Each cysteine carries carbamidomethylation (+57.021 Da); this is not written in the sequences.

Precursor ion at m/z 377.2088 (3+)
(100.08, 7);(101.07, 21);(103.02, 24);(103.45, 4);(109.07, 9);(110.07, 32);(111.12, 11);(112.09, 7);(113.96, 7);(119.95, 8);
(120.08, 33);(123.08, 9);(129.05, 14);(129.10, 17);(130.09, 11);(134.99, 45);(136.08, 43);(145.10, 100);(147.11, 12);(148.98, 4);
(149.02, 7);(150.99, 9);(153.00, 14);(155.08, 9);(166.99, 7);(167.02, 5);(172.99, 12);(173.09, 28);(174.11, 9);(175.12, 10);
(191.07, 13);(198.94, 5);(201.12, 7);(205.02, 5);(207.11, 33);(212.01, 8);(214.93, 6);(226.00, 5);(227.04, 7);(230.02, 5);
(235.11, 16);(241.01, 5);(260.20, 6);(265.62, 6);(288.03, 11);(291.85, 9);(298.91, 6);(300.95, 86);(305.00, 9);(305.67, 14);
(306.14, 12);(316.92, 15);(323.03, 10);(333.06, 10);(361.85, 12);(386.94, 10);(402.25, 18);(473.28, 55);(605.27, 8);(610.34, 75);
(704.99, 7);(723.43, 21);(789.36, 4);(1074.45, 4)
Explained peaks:
m/z 175.12: y1 +R
m/z 402.25: y3 +LN
m/z 473.28: y4 +A
m/z 610.34: y5 +H
m/z 305.67: y5^2+
m/z 723.43: y6 +I
m/z 173.09: b2 +TA
m/z 155.08: b2-H2O
m/z 145.10: a2
m/z 306.14: internal AAY
m/z 110.07: Imm-H
m/z 112.09: Imm-R-NH3
m/z 136.08: Imm-Y
Sequence: TAAYIHALNR
Assignment confidence: 99%
Bonds covered: 6 of 9
Protein match: NADP-specific glutamate dehydrogenase (gdhA, P54386)
Residues: 402-411
Observed mass: 1128.605 Da
Residues whose order the peaks leave open: T1-A2, A3-Y4, L8-N9

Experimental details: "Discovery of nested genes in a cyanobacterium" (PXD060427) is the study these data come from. Sampled organism(s): Synechocystis sp. PCC 6803. Sample details: strain: PCC 6803; material: cells; genotype: wild type with plasmid pVZ322S expressing Slr1079-3xFLAG; treatment: bait: Slr1079-3xFLAG; time: 24 h after rhamnose induction; medium: CD medium (high-density cultivation); extract: anti-FLAG co-immunoprecipitation eluate. Peptides were produced with trypsin as the protease. Instrument: Q Exactive HF. The peak lists were processed by MaxQuant, which moves fragments of known charge to their 1+ m/z.